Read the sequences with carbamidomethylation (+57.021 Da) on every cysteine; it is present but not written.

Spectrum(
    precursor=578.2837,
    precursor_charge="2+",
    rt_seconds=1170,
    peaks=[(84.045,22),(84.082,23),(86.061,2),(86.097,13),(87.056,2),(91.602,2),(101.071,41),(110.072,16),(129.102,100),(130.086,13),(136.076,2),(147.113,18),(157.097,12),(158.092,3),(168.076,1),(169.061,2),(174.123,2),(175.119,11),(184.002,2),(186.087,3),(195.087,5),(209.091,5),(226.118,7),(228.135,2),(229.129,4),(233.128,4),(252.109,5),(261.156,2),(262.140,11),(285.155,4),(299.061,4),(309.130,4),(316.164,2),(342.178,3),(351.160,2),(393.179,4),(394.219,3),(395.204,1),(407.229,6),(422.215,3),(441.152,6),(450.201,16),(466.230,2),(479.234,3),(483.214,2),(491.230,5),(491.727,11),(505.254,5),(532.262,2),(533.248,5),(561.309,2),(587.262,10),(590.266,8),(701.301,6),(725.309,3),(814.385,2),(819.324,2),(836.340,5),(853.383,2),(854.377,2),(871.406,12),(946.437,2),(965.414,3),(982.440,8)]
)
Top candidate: GVQGLNHGMDK [secure]
Formula: C47H78N16O16S; Monoisotopic mass: 1154.5502 Da; Protein: Suprabasin (SBSN, Q6UWP8); Location: 86-96; Organism: Homo sapiens
Fragment assignments: 84.045: imm(Q-17), 84.082: imm(K-17), 86.097: imm(L/I), 87.056: imm(N), 101.071: imm(Q), 110.072: imm(H), 129.102: a2, 130.086: y1-17, 147.113: y1, 157.097: b2, 158.092: int. QG-28, 186.087: int. QG, 195.087: int. HG, 228.135: int. VQ, 252.109: int. NH, 262.140: y2, 285.155: b3, 309.130: int. NHG, 342.178: b4, 351.160: y6(2+), 393.179: y3, 422.215: int. GLNH, 441.152: int. HGMD, 450.201: y4, 491.230: y9-18(2+), 491.727: y9-17(2+), 587.262: y5, 701.301: y6, 814.385: y7, 854.377: y8-17, 871.406: y8, 982.440: y9-17

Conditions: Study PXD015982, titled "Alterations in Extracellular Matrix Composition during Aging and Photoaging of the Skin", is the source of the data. Sample from Homo sapiens. Cryo-milled skin was extracted step-wise into a cellular fraction (NaCl/CHAPS), a soluble ECM fraction (chaotrope) and an insoluble ECM fraction (CNBr digest). Each fraction was digested by FASP with trypsin and analysed by nanoLC C18 120-min gradient on an LTQ Orbitrap Velos with top-20 CID. The sample: material: skin, inner arm (sun-protected); extract: cellular fraction (NaCl/CHAPS). Enzymatic digestion was performed using trypsin. Instrument: LTQ Orbitrap Velos.